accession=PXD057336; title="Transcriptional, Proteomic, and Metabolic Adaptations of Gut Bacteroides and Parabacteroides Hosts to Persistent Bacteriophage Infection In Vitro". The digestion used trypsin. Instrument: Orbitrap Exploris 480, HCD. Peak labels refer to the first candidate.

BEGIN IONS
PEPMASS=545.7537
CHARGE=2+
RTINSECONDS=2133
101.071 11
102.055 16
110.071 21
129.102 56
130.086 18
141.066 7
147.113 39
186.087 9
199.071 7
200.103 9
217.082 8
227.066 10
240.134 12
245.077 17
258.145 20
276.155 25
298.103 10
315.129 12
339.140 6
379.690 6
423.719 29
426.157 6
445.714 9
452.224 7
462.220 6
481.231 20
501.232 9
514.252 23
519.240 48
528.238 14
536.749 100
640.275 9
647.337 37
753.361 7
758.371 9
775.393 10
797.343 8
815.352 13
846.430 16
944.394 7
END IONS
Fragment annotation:
y1: 147.113
y2: 276.155
y4: 462.220
y5: 519.240
y6: 647.337
y7: 775.393
y8: 846.430
y8++: 423.719
y9++: 481.231
b2: 245.077
b8: 815.352
b9: 944.394
y1-H2O: 129.102
y1-NH3: 130.086
y2-H2O: 258.145
y5-H2O: 501.232
y7-NH3: 758.371
y7-NH3++: 379.690
b2-H2O: 227.066
b3-H2O: 298.103
b4-H2O: 426.157
b8-H2O: 797.343
a1: 102.055
a2: 217.082
prec-H2O++: 536.749
internal-AQ: 200.103
internal-DAQ: 315.129
imm Q: 101.071
Proposed peptide: EDAQKGGEEK (firm)
Formula: C43H71N13O20; Mass error: -0.9 ppm; Cleavages seen: 8 of 9; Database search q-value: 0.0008; Organism: Bacteroides intestinalis; Cleavage: one end was not made by the enzyme